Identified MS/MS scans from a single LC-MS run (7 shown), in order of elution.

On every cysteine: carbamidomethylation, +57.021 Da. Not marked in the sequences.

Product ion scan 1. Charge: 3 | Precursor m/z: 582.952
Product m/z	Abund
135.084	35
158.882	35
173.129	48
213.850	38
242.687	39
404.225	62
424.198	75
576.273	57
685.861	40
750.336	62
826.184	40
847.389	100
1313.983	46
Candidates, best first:
  KKGAAWEEPSSGN[Deamidated]GTAR - 90%
Monoisotopic mass: 1745.8333 Da
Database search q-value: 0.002
Residues the ladder does not order: K1-E8, G12-N13, G14-R17
Matched peaks:
404.23: y4
576.27: y6
750.34: y8
847.39: y9
424.20: y9(2+)

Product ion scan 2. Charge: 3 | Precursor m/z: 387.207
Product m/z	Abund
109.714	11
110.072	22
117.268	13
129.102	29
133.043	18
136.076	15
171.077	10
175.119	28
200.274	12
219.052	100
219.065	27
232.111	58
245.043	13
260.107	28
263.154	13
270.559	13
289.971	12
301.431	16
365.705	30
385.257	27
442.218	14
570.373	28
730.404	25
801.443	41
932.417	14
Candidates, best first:
  VCVACGKPIR - 99%
Monoisotopic mass: 1158.6002 Da
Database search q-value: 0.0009
Residues the ladder does not order: V1-C2, G6-K7, P8-I9
Matched peaks:
175.12: y1
385.26: y3
570.37: y5
730.40: y6
365.71: y6(2+)
801.44: y7
260.11: b2
232.11: a2
133.04: imm. C(cam)

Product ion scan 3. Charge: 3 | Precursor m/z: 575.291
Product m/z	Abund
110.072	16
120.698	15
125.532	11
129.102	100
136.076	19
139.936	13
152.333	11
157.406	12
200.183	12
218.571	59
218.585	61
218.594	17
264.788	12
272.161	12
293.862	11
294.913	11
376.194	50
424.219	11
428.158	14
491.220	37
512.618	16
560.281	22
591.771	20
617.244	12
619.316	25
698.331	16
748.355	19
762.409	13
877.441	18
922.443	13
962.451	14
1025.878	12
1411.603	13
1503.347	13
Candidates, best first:
  KSLAAAGYDVEKN[Deamidated]NSR - 98%
Monoisotopic mass: 1722.8537 Da
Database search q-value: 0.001
Residues the ladder does not order: K1-L3, G7-Y8, N14-R16
Matched peaks:
376.19: y3
491.22: y4
619.32: y5
748.36: y6
424.22: y7(2+)
962.45: y8
591.77: y10(2+)
698.33: y13(2+)
762.41: b8
877.44: b9
272.16: internal-SLA
136.08: imm. Y

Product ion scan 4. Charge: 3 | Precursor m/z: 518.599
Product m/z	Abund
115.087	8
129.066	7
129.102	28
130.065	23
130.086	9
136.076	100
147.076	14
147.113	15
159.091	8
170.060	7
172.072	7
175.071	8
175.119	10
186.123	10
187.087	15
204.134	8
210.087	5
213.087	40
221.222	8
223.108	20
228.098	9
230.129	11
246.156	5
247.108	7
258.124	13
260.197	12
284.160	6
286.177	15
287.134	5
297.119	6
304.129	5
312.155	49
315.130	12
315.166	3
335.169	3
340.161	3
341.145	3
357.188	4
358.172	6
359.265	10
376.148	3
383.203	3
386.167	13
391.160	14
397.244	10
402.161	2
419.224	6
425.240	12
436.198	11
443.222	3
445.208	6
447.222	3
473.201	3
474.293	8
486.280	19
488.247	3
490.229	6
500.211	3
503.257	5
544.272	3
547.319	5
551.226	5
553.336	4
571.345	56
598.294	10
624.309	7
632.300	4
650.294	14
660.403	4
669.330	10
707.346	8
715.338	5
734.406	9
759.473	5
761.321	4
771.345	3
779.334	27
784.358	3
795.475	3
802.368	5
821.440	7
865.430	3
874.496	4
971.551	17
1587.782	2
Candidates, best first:
  GNTKSSGTSYPDVLK - 99%
Monoisotopic mass: 1552.7733 Da
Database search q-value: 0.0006
Residues the ladder does not order: G1-N2, T3-S5, S6-G7
Matched peaks:
147.11: y1
260.20: y2
359.27: y3
474.29: y4
571.35: y5
286.18: y5(2+)
734.41: y6
821.44: y7
172.07: b2
488.25: b5
632.30: b7
129.10: y1-18
130.09: y1-17
553.34: y5-18
383.20: b4-18
715.34: b8-18
358.17: b8-18(2+)
802.37: b9-18
312.16: internal-PDV
376.15: internal-YPD
425.24: internal-PDVL
136.08: imm. Y

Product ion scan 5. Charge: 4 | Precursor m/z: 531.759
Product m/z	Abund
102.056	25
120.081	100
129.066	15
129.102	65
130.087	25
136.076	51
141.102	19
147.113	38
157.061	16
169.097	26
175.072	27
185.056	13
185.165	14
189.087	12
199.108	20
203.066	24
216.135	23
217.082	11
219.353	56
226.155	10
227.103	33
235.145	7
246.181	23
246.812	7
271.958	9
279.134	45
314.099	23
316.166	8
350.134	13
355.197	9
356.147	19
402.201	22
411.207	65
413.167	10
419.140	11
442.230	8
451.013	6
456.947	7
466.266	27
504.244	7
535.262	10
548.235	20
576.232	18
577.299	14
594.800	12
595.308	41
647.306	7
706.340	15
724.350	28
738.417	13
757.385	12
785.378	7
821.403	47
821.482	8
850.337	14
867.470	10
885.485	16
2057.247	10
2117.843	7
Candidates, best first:
  N[Deamidated]SESKPKEPAFSPEEGYVK - 98%
Monoisotopic mass: 2123.0059 Da
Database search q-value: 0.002
Residues the ladder does not order: N1-S2, E3-S4, K5-A10, F11-S12, G16-Y17
Matched peaks:
147.11: y1
246.18: y2
466.27: y4
595.31: y5
724.35: y6
821.40: y7
411.21: y7(2+)
203.07: b2
419.14: b4
535.26: b10(2+)
129.10: y1-18
130.09: y1-17
577.30: y5-18
706.34: y6-18
402.20: y7-18(2+)
185.06: b2-18
314.10: b3-18
175.07: a2
141.10: internal-PA-28
169.10: internal-PA
189.09: internal-SE-28
199.11: internal-EP-28
216.14: internal-SK
217.08: internal-SE
226.16: internal-KP
227.10: internal-EP
316.17: internal-PAF
350.13: internal-EGY
355.20: internal-PKE
356.15: internal-PEE
413.17: internal-PEEG
442.23: internal-ESKP
576.23: internal-PEEGY
102.06: imm. E
120.08: imm. F
136.08: imm. Y

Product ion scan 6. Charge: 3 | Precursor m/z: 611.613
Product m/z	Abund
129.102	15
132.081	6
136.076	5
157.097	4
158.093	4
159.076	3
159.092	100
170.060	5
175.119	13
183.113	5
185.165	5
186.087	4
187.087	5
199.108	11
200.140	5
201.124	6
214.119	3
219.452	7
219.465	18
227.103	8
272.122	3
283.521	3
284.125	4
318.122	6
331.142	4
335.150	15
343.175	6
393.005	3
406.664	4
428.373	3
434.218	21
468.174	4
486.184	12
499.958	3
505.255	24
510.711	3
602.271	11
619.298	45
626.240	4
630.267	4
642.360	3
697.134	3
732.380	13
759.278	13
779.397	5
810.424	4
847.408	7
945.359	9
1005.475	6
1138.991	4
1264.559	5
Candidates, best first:
  GVWPEGSDGTDINAVCR - 99%
Monoisotopic mass: 1831.8159 Da
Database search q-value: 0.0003
Residues the ladder does not order: G1-V2, P4-E5, G6-D8, G9-T10
Matched peaks:
175.12: y1
335.15: y2
434.22: y3
505.26: y4
619.30: y5
732.38: y6
847.41: y7
1005.48: y9
1264.56: y12
157.10: b2
343.18: b3
158.09: y1-17
318.12: y2-17
602.27: y5-17
129.10: a2
159.08: internal-GT
186.09: internal-NA
199.11: internal-PE-28
227.10: internal-PE
284.13: internal-PEG
331.14: internal-AVC
486.18: internal-PEGSD
159.09: imm. W

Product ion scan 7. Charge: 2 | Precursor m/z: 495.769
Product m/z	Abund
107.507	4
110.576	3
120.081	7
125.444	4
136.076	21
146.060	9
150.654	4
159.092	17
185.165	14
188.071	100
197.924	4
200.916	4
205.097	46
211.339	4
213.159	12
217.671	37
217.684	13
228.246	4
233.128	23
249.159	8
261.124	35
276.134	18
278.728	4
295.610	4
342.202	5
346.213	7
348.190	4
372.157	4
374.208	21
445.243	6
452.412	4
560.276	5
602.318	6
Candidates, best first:
  IVEPYIAW - 99%
Monoisotopic mass: 989.5222 Da
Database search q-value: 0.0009
Residues the ladder does not order: I1-V2, P4-Y5
Matched peaks:
205.10: y1
276.13: y2
213.16: b2
342.20: b3
602.32: b5
185.17: a2
348.19: internal-YIA
374.21: internal-PYI
445.24: internal-PYIA
136.08: imm. Y
159.09: imm. W

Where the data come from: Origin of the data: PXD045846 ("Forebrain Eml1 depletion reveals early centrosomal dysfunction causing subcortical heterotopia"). This one is from Mus musculus. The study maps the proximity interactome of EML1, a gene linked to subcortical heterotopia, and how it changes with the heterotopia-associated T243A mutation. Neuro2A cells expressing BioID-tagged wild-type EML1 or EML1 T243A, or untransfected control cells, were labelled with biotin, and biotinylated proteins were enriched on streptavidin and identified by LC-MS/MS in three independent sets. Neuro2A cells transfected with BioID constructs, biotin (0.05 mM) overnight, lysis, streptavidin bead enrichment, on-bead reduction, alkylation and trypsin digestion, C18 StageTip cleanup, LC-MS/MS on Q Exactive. The sample: strain: Neuro2A; material: cells; genotype: BioID-EML1 wild type; treatment: biotin; dose: 0.05 mM; extract: streptavidin pull-down of biotinylated proteins. Proteins were digested with trypsin. Run on Q Exactive, fragmented with HCD.